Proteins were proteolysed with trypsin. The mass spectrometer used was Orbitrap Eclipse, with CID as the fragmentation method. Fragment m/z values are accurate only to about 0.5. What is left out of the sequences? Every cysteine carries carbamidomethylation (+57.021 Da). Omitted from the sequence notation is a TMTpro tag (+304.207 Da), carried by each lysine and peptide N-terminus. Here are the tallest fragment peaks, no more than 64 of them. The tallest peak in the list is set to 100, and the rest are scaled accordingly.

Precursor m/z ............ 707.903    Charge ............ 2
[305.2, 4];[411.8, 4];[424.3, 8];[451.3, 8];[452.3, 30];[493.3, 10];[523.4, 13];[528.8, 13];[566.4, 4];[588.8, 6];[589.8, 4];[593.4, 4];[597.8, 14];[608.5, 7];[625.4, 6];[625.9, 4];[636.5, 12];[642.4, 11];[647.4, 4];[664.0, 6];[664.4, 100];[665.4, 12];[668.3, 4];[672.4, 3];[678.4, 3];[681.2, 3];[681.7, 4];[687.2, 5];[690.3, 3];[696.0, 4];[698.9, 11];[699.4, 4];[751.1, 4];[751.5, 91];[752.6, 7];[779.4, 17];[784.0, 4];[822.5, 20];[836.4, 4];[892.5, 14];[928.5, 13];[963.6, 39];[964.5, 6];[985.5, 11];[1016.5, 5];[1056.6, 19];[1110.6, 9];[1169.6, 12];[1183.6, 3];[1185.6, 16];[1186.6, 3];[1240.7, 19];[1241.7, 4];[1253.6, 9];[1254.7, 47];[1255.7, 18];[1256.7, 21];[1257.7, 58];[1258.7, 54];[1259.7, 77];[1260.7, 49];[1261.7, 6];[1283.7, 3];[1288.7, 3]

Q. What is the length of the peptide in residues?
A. It contains 10 residues.

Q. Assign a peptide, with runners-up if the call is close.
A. FAIDAYALAR
Posterior probability: 0.99

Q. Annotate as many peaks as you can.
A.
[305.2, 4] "?";[411.8, 4] "?";[424.3, 8] "a1";[451.3, 8] "?";[452.3, 30] "b1";[493.3, 10] "?";[523.4, 13] "b2";[528.8, 13] "?";[566.4, 4] "?";[588.8, 6] "?";[589.8, 4] "?";[593.4, 4] "y5";[597.8, 14] "?";[608.5, 7] "a3";[625.4, 6] "?";[625.9, 4] "?";[636.5, 12] "b3";[642.4, 11] "?";[647.4, 4] "y6-NH3";[664.0, 6] "?";[664.4, 100] "y6";[665.4, 12] "y6 isotope";[668.3, 4] "?";[672.4, 3] "?";[678.4, 3] "?";[681.2, 3] "?";[681.7, 4] "?";[687.2, 5] "?";[690.3, 3] "?";[696.0, 4] "?";[698.9, 11] "precursor-H2O(2+)";[699.4, 4] "?";[751.1, 4] "?";[751.5, 91] "b4";[752.6, 7] "b4 isotope";[779.4, 17] "y7";[784.0, 4] "?";[822.5, 20] "b5";[836.4, 4] "?";[892.5, 14] "y8";[928.5, 13] "?";[963.6, 39] "y9";[964.5, 6] "y9 isotope";[985.5, 11] "b6";[1016.5, 5] "?";[1056.6, 19] "b7";[1110.6, 9] "?";[1169.6, 12] "b8";[1183.6, 3] "?";[1185.6, 16] "?";[1186.6, 3] "?";[1240.7, 19] "b9";[1241.7, 4] "b9 isotope";[1253.6, 9] "?";[1254.7, 47] "?";[1255.7, 18] "?";[1256.7, 21] "?";[1257.7, 58] "?";[1258.7, 54] "?";[1259.7, 77] "?";[1260.7, 49] "?";[1261.7, 6] "?";[1283.7, 3] "?";[1288.7, 3] "?"

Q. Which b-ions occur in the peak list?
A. b1, b2, b3, b4, b5, b6, b7, b8 and b9.

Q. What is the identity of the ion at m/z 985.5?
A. m/z 985.5 represents b6, namely the first 6 residues (FAIDAY), charge 1+.